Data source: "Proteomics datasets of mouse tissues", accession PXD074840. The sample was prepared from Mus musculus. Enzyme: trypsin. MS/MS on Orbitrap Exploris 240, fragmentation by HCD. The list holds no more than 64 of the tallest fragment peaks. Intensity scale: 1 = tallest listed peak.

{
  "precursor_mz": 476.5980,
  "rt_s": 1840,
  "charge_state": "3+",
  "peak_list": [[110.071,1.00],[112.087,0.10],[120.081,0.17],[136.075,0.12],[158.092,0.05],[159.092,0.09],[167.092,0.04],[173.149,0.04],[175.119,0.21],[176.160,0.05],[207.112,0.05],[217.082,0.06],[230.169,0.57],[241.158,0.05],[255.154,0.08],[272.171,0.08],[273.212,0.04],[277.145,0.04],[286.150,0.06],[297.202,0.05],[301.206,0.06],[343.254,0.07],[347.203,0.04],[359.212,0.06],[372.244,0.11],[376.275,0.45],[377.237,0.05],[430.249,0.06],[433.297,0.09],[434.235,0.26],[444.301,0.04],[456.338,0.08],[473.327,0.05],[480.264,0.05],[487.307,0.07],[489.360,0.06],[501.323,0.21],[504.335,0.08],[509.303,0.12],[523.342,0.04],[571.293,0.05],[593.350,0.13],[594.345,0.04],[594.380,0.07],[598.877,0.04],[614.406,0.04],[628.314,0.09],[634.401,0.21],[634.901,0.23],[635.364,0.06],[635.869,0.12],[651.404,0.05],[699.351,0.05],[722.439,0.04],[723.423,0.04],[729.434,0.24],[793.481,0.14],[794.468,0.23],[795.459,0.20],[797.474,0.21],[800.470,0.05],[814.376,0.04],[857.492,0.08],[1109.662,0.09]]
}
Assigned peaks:
175.119	y1 +R
347.203	y3 +AT
434.235	y4 +S
571.293	y5 +H
286.150	y5^2
628.314	y6 +G
699.351	y7 +A
814.376	y8 +D
343.254	b1 +[TMT6plex]-L
444.301	b2 +T
501.323	b3 +G
614.406	b4 +L
729.434	b5 +D
800.470	b6 +A
857.492	b7 +G
158.092	y1-17
277.145	y5-18^2
473.327	a3
110.071	immonium H
112.087	immonium R-17
230.169	whole tag
Potential peptides:
1. [TMT6plex]-LTGLDAGHSATR, probability 0.99
Elemental formula: C57[13C]4H103N18[15N]O20
Calculated mass: 1426.7731 Da
Precursor error: -0.7 ppm
Intensity explained: 44%
Cleavages seen: 10 of 11
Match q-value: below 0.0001
Protein match: Sulfate anion transporter 1 (Slc26a1, P58735)
Location: 566-577
Residues the ladder does not order: A10-T11